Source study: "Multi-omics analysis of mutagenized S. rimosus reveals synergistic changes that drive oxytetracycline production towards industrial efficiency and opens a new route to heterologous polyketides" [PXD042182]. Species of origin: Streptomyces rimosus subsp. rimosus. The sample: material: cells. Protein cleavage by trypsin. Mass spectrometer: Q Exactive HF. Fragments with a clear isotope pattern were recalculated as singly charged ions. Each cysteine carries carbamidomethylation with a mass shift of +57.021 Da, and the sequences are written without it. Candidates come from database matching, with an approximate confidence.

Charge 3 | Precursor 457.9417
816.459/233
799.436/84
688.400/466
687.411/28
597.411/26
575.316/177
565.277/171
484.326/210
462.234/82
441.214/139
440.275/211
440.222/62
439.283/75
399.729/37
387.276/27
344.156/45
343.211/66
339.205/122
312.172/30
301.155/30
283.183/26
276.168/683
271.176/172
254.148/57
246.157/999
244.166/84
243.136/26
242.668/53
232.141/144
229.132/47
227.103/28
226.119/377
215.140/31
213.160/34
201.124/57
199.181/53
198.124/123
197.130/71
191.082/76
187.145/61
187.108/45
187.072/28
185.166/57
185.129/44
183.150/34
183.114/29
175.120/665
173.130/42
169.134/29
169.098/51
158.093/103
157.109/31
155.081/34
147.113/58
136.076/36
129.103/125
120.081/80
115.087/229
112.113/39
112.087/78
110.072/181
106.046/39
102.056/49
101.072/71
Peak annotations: 175.12 y_1 +R; 387.28 y_3 +VL; 484.33 y_4 +P; 242.67 y_4++; 597.41 y_5 +L; 565.28 b_6; 157.11 y_1-H2O; 158.09 y_1-NH3; 271.18 y_2-NH3; 110.07 imm H; 112.09 imm R-NH3
Sequences that fit:
1. VHDAAAPLLPVLR	90%
Chemical formula: C63H106N18O16 | Theoretical neutral mass: 1370.8034 Da | Precursor error: -0.1 ppm | Share of listed intensity explained: 22% | Protein match: Thermostable monoacylglycerol lipase (SRIMR7_30395, A0ABY3Z827) | Residues: 122-134 | Taxon: Streptomyces rimosus | Stretches of unproven order: V1-A6, P7-L8, V11-L12